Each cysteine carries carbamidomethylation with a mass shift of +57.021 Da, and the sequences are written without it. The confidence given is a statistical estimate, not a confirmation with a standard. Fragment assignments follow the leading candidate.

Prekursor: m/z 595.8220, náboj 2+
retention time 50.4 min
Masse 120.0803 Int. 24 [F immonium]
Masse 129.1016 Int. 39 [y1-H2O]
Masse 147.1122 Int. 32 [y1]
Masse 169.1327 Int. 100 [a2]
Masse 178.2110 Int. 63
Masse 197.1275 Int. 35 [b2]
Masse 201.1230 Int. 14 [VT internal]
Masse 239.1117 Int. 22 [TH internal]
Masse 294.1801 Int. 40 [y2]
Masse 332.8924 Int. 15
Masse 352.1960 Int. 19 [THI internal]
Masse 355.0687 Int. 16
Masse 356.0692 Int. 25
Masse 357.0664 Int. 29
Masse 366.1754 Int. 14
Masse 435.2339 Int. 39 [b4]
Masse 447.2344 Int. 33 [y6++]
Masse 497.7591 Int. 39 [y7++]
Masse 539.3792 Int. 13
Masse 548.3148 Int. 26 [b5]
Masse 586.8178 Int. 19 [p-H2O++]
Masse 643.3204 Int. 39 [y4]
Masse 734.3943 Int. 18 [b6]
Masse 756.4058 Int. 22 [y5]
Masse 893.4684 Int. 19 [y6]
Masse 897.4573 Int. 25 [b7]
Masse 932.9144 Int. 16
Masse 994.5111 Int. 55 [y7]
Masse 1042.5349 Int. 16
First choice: PVTHIWYFK
Est. probability: 99%
Modified residues: none; Intensity explained: 76%; Bonds covered: 7 of 8; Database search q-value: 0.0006; From protein: DNA-directed RNA polymerase subunit beta' (rpoC, A0QS66); Protein positions: 100-108; Protein's organism: Mycolicibacterium smegmatis

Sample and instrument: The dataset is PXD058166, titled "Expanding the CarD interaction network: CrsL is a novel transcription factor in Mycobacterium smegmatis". This sample is of Mycolicibacterium smegmatis origin. Experimental condition: material: cells; genotype: CarD-FLAG; treatment: anhydrotetracycline induction; dose: 1 ng/mL anhydrotetracycline; time: stationary phase (24 h); medium: Middlebrook 7H9 with 0.2% glycerol and 0.05% Tween 80; extract: anti-FLAG immunoprecipitation eluate. Digestion of the proteins employed trypsin. Setup: Orbitrap Fusion Lumos, HCD.